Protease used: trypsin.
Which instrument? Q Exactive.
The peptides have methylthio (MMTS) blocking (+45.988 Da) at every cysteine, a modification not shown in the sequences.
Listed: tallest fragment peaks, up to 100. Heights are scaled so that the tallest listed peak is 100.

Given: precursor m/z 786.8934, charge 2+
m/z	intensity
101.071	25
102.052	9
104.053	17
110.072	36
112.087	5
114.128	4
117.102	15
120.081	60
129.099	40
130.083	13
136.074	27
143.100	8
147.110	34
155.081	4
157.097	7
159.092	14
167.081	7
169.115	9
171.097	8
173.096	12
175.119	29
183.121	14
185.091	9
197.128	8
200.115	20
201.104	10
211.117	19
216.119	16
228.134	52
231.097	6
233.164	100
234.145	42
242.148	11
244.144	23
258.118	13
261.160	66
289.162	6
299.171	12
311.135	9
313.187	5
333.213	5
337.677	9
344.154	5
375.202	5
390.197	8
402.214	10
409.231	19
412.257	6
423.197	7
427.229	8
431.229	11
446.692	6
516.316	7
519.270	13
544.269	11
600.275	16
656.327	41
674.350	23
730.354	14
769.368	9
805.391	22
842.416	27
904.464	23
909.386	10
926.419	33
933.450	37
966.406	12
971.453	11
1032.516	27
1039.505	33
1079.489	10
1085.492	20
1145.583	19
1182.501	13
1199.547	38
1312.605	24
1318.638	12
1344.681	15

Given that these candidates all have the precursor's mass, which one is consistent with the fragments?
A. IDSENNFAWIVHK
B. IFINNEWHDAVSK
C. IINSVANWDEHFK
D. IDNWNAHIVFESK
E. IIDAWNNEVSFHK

IFINNEWHDAVSK (B). Totals of matched b and y ions: 2 for A, 12 for B, 1 for C, 3 for D and 1 for E.

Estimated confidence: almost certain
Matched peaks:
233.16 → a2
261.16 → b2
120.08 → Imm-F
234.15 → y2
656.33 → y6
1199.55 → y10
110.07 → Imm-H
842.42 → y7
1312.61 → y11
1085.49 → y9
600.28 → y10^2
730.35 → y12^2
159.09 → Imm-W
1182.50 → y10-NH3
519.27 → y5
971.45 → y8
423.20 → int(HDAV)
375.20 → int(FIN)
333.21 → y3